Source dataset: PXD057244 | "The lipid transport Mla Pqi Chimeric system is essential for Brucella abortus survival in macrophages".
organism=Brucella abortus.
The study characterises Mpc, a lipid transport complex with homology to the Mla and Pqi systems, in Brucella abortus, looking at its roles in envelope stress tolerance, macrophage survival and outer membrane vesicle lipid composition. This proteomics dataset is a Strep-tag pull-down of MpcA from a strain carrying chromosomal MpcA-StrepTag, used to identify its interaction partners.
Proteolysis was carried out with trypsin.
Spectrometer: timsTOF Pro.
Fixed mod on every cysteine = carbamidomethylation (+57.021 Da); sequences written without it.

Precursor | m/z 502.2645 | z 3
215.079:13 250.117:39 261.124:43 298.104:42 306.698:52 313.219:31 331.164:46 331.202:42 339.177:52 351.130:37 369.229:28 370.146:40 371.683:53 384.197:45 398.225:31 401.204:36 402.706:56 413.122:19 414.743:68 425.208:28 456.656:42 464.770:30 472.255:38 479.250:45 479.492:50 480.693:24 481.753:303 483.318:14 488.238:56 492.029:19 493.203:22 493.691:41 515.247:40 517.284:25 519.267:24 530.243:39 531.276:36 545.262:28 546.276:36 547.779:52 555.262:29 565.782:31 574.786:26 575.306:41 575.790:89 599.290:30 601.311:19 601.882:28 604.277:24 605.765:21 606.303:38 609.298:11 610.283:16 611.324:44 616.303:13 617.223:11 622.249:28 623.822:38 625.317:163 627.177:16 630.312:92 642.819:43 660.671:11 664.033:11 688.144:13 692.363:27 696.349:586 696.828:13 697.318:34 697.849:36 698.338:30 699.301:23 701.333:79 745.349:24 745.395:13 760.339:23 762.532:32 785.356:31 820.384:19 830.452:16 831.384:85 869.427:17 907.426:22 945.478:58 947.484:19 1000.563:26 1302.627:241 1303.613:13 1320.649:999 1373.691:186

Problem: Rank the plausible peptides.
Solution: {"LAATGELSSSQERR": "near certain"}

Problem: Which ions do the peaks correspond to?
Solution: 425.208: y7++, 481.753: y8++, 546.276: y9++, 574.786: y10++, 1320.649: y12, 696.349: y13++, 945.478: y8-NH3, 565.782: y10-H2O++, 616.303: y11-H2O++, 1302.627: y12-H2O, 1303.613: y12-NH3, 401.204: int(TGEL)